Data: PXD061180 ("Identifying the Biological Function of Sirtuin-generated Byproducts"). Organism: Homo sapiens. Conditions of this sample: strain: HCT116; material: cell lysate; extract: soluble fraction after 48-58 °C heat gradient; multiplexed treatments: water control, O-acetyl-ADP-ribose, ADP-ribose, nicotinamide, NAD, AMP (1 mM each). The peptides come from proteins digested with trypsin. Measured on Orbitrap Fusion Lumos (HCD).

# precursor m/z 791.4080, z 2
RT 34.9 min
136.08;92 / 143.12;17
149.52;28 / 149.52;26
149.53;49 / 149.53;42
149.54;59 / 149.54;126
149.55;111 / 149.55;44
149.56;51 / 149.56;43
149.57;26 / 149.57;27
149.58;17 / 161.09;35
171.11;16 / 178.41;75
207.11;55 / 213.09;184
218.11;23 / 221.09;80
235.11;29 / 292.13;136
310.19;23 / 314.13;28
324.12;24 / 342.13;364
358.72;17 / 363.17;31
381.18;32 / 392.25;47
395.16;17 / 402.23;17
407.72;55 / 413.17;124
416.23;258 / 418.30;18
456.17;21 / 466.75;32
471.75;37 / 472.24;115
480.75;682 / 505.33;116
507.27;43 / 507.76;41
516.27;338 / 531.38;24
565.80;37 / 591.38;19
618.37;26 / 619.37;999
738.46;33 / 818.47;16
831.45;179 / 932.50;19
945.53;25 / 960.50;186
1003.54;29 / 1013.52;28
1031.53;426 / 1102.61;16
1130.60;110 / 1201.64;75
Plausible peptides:
* [+304.2071]-SINPDEAVAYGAA (0.99)
Modifications: a TMTpro tag on the N-terminus
Molecular formula: C63[13C]7H109N15[15N]2O24
Monoisotopic mass: 1580.8007 Da
Mass error: +0.5 ppm
Explained intensity: 51%
Bonds covered: 10 of 12
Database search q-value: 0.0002
Measured neutral mass: 1580.801 Da
Peptide ends: one end was not made by the enzyme
Peaks accounted for:
161.09: y2
218.11: y3
381.18: y4
392.25: b1
505.33: b2
619.37: b3
831.45: b5
960.50: b6
1031.53: b7
1130.60: b8
1201.64: b9
363.17: y4-18
1013.52: b7-18
591.38: a3
932.50: a6
1003.54: a7
1102.61: a8
292.13: internal AYG
324.12: internal PDE-18
342.13: internal PDE
413.17: internal PDEA
456.17: internal NPDE
136.08: Y immonium